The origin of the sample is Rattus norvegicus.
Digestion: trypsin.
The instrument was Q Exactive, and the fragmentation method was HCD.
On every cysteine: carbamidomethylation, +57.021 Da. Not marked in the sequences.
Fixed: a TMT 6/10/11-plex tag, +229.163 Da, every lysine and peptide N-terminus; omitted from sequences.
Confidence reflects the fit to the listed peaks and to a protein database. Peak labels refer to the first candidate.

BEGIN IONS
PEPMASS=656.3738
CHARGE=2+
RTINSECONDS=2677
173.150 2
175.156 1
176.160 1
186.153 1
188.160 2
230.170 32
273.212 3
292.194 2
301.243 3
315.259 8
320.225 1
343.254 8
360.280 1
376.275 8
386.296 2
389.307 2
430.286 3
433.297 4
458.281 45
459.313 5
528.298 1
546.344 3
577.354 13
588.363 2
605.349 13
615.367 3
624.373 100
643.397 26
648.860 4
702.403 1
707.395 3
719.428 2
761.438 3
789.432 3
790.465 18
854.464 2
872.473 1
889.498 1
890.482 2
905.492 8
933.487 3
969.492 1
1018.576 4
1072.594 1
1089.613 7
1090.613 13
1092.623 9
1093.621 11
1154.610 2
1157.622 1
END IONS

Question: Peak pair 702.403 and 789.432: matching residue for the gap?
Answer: Between the peaks lies a gap of 87.029, matching serine (S), for which the residue mass is 87.032.

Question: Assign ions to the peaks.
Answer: 624.373 precursor-CH4SO++, 458.281 b2+, 230.170 intact tag, 643.397 y4-CH4SO+, 790.465 y5-CH4SO+, 605.349 b3+, 577.354 a3+, 343.254 b1+, 905.492 y6-CH4SO+, 315.259 a1+, 376.275 y1+, 459.313 y2-CH4SO+, 761.438 a5+, 707.395 y4+, 546.344 y3-CH4SO+, 789.432 b5+, 430.286 a2+, 854.464 y5+, 872.473 b6-CH4SO+, 702.403 b4+, 969.492 y6+

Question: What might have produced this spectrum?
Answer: LDFPSM(ox)K (near certain)

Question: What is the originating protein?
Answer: Lactoylglutathione lyase (Glo1, Q6P7Q4), residues 61 to 67.

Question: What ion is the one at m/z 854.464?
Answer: The peak at m/z 854.464 is assigned to y5+, which represents the last 5 residues (FPSMK), charge 1+.